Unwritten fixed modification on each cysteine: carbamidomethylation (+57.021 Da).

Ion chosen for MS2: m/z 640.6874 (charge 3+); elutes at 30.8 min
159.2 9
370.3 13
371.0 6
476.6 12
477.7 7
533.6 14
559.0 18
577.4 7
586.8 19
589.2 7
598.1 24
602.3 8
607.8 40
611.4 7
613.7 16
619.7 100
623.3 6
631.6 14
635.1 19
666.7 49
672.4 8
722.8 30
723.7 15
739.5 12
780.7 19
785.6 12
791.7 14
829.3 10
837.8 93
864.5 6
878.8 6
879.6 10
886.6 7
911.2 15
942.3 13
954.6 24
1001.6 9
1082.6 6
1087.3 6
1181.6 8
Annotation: y6 739.5, y6++ 370.3, y10++ 533.6, y11++ 598.1, y12++ 666.7, y13++ 722.8, y14++ 780.7, y15++ 837.8, y15+++ 559.0, y16++ 911.2, y16+++ 607.8, b5 589.2, b10 1082.6, b11 1181.6, b16-H2O++ 864.5, precursor-H2O+++ 635.1
Peptide: VM[+15.9949]NDLHEIGGVPVVLRR
Reliability: very strong
Alternatives: none
Modified residues: oxidation on M2 | Chemical formula: C83H142N26O24S | Precursor error: -0.4 ppm | Bond coverage: 9 of 16

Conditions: The sample: run type: fraction series; organism: Candidatus Nanohaloarchaeum antarcticus with Halorubrum lacusprofundi (enrichment co-culture); material: cells (whole cell protein extract); extract: SDS-PAGE gel slice, in-gel trypsin digest; fraction: gel slice 52-95 kDa. Protease used: trypsin. MS used: Orbitrap Fusion Lumos. Expect fragment mass errors of up to 0.5 m/z.